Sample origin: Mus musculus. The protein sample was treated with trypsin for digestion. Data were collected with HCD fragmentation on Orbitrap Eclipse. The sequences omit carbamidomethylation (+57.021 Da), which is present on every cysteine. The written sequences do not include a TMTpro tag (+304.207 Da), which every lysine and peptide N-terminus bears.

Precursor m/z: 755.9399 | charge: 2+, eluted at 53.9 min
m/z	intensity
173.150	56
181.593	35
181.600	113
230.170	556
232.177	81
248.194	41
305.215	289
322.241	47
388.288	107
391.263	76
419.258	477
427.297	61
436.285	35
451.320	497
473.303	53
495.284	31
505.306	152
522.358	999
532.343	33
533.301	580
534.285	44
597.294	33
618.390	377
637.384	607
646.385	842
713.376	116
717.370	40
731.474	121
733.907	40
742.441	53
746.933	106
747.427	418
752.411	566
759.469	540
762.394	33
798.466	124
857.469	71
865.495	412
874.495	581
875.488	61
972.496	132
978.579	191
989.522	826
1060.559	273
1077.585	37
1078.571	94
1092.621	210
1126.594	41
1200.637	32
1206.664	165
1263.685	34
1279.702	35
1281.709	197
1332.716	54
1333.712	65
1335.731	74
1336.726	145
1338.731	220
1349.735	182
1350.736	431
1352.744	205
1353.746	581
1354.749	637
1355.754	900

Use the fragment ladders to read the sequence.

In neutral form, the 2+ precursor at m/z 755.9399 has a mass of 1509.865 Da.

Take water plus a proton (19.018) as the start and read the y series from the C-terminus:
y1 451.320: +432.302 = K(+304.21)
y2 522.358: +71.038 = A
y3 637.384: +115.026 = D
y4 752.411: +115.027 = D
y5 865.495: +113.084 = L/I
y6 978.579: +113.084 = L/I
y7 1092.621: +114.042 = N
Gap between the last y ion and the whole peptide (MH+): 418.25 = N with the terminal +304.21

b series, N-terminal end first, starting from the mass of a proton (1.007):
b1 419.258: +418.251 = N with the terminal +304.21
b2 533.301: +114.043 = N
b3 646.385: +113.084 = L/I
b4 759.469: +113.084 = L/I
b5 874.495: +115.026 = D
b6 989.522: +115.027 = D
b7 1060.559: +71.037 = A
From the final b ion to the whole peptide (MH+ minus water): 432.30 = K(+304.21)

The peptide NNLIDDAK is the match, with a theoretical mass of 1509.865 Da. These steps cannot tell L from I.

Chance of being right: 99%
Peak identities:
451.320	y(1)
522.358	y(2)
637.384	y(3)
752.411	y(4)
865.495	y(5)
978.579	y(6)
1092.621	y(7)
419.258	b(1)
533.301	b(2)
646.385	b(3)
759.469	b(4)
874.495	b(5)
989.522	b(6)
1060.559	b(7)
742.441	b(4)-NH3
857.469	b(5)-NH3
972.496	b(6)-NH3
391.263	a(1)
505.306	a(2)
618.390	a(3)
731.474	a(4)
746.933	parent-H2O 2+
747.427	parent-NH3 2+
305.215	tag ion
875.488	b(5) isotope